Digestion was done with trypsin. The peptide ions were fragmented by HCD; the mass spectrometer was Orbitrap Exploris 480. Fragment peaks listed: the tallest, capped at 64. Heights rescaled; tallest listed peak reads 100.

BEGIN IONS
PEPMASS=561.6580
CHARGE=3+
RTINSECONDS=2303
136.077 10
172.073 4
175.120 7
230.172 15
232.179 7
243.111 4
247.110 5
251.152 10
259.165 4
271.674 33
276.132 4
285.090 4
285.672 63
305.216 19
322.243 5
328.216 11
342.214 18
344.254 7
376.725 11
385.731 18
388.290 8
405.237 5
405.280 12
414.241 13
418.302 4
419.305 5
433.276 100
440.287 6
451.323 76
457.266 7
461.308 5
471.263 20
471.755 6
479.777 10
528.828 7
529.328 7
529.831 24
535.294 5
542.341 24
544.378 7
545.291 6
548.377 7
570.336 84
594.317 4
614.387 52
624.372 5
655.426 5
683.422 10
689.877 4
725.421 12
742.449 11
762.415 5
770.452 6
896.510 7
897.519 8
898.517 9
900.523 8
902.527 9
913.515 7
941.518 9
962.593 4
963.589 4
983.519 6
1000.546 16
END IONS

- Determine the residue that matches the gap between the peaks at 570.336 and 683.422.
  Gap 113.086: leucine or isoleucine (L/I), residue mass 113.084.

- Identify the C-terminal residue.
  Lysine, i.e. K.

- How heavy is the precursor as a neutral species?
  The m/z less the proton mass (1.00728), all multiplied by 3, is 1681.952 Da.

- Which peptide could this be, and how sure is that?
  [+304.2071]-QHLSGNQYK[+304.2071]
ID confidence: 0.99
Other possibilities: -

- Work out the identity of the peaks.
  {"136.08": "Imm-Y", "172.07": "int(GN)", "243.11": "int(NQ)", "251.15": "int(HL)", "285.67": "b2(2+)", "305.22": "cleaved tag", "342.21": "b3(2+)", "376.73": "b4-18(2+)", "385.73": "b4(2+)", "405.24": "b5-18(2+)", "405.28": "a1", "414.24": "b5(2+)", "433.28": "b1", "451.32": "y1", "471.26": "b6(2+)", "535.29": "b7(2+)", "542.34": "a2", "570.34": "b2", "614.39": "y2", "655.43": "a3", "683.42": "b3", "725.42": "y3-17", "742.45": "y3", "770.45": "b4", "913.52": "y5", "941.52": "b6", "983.52": "y6-17", "1000.55": "y6"}